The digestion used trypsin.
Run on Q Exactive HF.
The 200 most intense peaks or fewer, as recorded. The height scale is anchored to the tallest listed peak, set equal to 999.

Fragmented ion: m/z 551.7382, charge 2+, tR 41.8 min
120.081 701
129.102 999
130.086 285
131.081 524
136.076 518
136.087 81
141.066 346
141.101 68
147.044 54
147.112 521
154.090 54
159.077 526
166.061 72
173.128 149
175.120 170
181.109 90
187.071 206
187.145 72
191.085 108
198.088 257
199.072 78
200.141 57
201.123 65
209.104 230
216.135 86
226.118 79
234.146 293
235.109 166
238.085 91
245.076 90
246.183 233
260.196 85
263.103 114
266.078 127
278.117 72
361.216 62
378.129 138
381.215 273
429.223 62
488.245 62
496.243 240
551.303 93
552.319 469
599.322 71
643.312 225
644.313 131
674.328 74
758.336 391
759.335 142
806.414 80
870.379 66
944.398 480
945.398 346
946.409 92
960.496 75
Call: GTGEDFDFSK - firm, 99%
Molecular formula: C48H67N11O19
Calculated monoisotopic mass: 1101.4615 Da
Mass error: +0.3 ppm
Order not fixed by the main ion series: G1-T2, G3-E4
Labelled peaks: 120.081 is immonium F, 129.102 is y1-H2O, 130.086 is y1-NH3, 131.081 is a2, 141.066 is b2-H2O, 147.112 is y1, 159.077 is b2, 187.071 is int. GE, 198.088 is b3-H2O, 216.135 is y2-H2O, 234.146 is y2, 235.109 is int. FS, 245.076 is int. ED, 263.103 is int. DF, 378.129 is int. DFD, 381.215 is y3, 496.243 is y4, 643.312 is y5, 644.313 is y5 iso1, 758.336 is y6, 759.335 is y6 iso1, 944.398 is y8, 945.398 is y8 iso1, 946.409 is y8 iso2